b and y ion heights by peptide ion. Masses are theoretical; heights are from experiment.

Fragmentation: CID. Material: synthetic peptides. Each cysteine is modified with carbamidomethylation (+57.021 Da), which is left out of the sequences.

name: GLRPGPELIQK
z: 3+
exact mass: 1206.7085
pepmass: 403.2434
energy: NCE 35
Peak m/z	Relative	label
147.113	40	y1
164.111	10	b3++
171.113	90	b2
241.148	30	b5++
251.173	110	y4++
275.171	70	y2
289.674	240	b6++
327.214	260	b3
354.195	809	b7++
364.221	190	y6++
388.255	410	y3
410.737	420	b8++
441.258	330	y8++
467.279	180	b9++
481.288	240	b5
501.340	440	y4
519.309	999	y9++
531.309	120	b10++
630.382	120	y5
707.383	90	b7
820.468	30	b8

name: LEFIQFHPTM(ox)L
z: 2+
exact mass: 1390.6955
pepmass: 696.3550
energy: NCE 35
Peak m/z	Relative	label
243.134	340	b2
279.137	70	y2
380.185	60	y3
381.186	10	y6++
390.202	519	b3
445.215	30	y7++
458.240	30	b7++
477.238	569	y4
501.758	50	y8++
503.286	260	b4
557.290	120	b9++
575.292	579	y9++
614.297	589	y5
630.808	779	b10++
631.345	709	b5
639.813	270	y10++
761.365	829	y6
778.413	320	b6
889.424	999	y7
915.472	679	b7
1002.508	480	y8
1012.525	20	b8
1113.573	110	b9
1149.576	809	y9
1260.608	30	b10
1278.619	20	y10

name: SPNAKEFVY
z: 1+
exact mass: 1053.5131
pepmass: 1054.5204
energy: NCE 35
Peak m/z	Relative	label
370.172	30	b4
498.267	60	b5
627.310	90	b6
685.356	30	y5
756.393	80	y6
774.378	190	b7
870.436	40	y7
873.446	999	b8

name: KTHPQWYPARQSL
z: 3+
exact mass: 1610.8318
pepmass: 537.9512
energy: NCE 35
Peak m/z	Relative	label
296.664	10	b5++
336.195	310	y6++
367.209	120	b3
389.703	50	b6++
417.727	100	y7++
464.262	10	b4
471.235	649	b7++
503.294	20	y4
510.767	30	y8++
519.761	40	b8++
574.331	60	y5
592.320	40	b5
623.322	330	y10++
633.331	20	b10++
671.383	999	y6
691.852	20	y11++
697.360	30	b11++
740.876	60	b12++
742.376	50	y12++
778.399	50	b6
834.447	60	y7
941.463	80	b7
1020.526	30	y8

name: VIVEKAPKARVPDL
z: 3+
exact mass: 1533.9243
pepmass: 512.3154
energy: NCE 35
Peak m/z	Relative	label
213.160	70	b2
433.279	10	b8++
441.271	120	b4
448.272	30	y8++
468.797	160	b9++
483.790	40	y9++
547.838	100	y10++
596.382	80	b11++
612.359	100	y11++
644.909	40	b12++
661.893	999	y12++
670.388	20	y6
718.435	150	y13++
895.536	20	y8

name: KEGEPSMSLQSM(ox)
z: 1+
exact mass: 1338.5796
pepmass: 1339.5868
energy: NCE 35
Peak m/z	Relative	label
444.209	20	b4
494.228	10	y4
581.260	30	y5
628.294	60	b6
712.300	40	y6
759.334	220	b7
799.332	10	y7
846.366	170	b8
896.385	999	y8
959.450	390	b9
1025.428	30	y9
1082.449	190	y10
1087.509	579	b10
1174.541	480	b11
1211.492	170	y11

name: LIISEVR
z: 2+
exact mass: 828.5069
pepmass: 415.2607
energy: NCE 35
Peak m/z	Relative	label
227.175	390	b2
274.187	40	y2
302.177	40	y5++
340.259	70	b3
403.230	30	y3
427.292	10	b4
490.262	220	y4
556.334	20	b5
603.346	999	y5
716.430	10	y6

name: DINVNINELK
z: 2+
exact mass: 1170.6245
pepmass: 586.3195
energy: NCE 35
Peak m/z	Relative	label
229.118	160	b2
260.197	60	y2
343.161	290	b3
389.239	40	y3
415.243	30	y7++
442.230	360	b4
472.264	260	y8++
503.282	260	y4
528.806	30	y9++
556.273	70	b5
616.366	120	y5
669.357	150	b6
730.409	999	y6
783.400	30	b7
829.478	260	y7
912.442	70	b8
943.521	749	y8
1025.526	70	b9

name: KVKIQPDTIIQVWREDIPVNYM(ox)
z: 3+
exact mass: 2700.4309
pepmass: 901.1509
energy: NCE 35
Peak m/z	Relative	label
329.117	10	y2
443.159	20	y3
639.281	280	y5
752.365	20	y6
853.509	20	b14++
975.544	50	b16++
1023.620	20	b9
1032.086	999	b17++
1130.147	100	b19++
1187.168	90	b20++
1268.700	40	b21++